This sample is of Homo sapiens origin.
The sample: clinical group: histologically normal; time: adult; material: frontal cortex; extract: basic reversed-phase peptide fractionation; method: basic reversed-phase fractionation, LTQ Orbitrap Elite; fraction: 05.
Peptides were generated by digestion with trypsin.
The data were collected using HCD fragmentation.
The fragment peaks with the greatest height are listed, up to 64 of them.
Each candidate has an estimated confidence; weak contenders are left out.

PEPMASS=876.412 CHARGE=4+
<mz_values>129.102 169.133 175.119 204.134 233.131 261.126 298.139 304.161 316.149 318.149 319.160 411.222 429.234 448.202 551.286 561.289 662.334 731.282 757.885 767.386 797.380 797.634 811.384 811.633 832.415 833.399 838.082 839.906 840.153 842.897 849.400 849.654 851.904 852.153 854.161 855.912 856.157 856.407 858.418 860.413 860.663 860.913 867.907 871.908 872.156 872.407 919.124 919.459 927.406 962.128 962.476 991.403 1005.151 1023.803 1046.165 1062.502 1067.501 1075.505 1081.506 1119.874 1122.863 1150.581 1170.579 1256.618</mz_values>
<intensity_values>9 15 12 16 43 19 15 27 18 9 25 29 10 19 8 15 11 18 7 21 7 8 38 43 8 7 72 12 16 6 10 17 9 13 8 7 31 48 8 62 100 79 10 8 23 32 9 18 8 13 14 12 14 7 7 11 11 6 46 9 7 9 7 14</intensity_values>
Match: M[+15.9949]LGGDEEKDPDAAKKEEERQEALRQAEEER
Conf.: 90%
Chemical formula: C141H232N44O58S
Matched intensity: 60%
Bond coverage: 11 of 29
From protein: Complexin-1 (CPLX1, O14810)
Protein positions: 19-48
Species: Homo sapiens
Neutral mass: 3501.619 Da
Order not shown by the fragments: M1-L2, G4-D5, K8-D9, P10-D11, A12-E18, R19-E21, A22-E28
Fragment assignments: {"y1": 175.119, "y2": 304.161, "y9++": 551.286, "y12++": 757.885, "y19++": 1150.581, "y19+++": 767.386, "y21++": 1256.618, "y21+++": 838.082, "y23+++": 919.124, "y24+++": 962.128, "y25+++": 1005.151, "y27+++": 1062.502, "y28+++": 1081.506, "y28++++": 811.384, "b2": 261.126, "b3": 318.149, "b9": 991.403, "b9-CH4SO": 927.406, "a2": 233.131, "precursor-CH4SO++++": 860.413, "precursor-H2O++++": 871.908, "precursor-NH3++++": 872.156, "y28++++ iso1": 811.633, "precursor-CH4SO++++ iso1": 860.663, "precursor-CH4SO++++ iso2": 860.913, "precursor-NH3++++ iso1": 872.407, "y23+++ iso1": 919.459}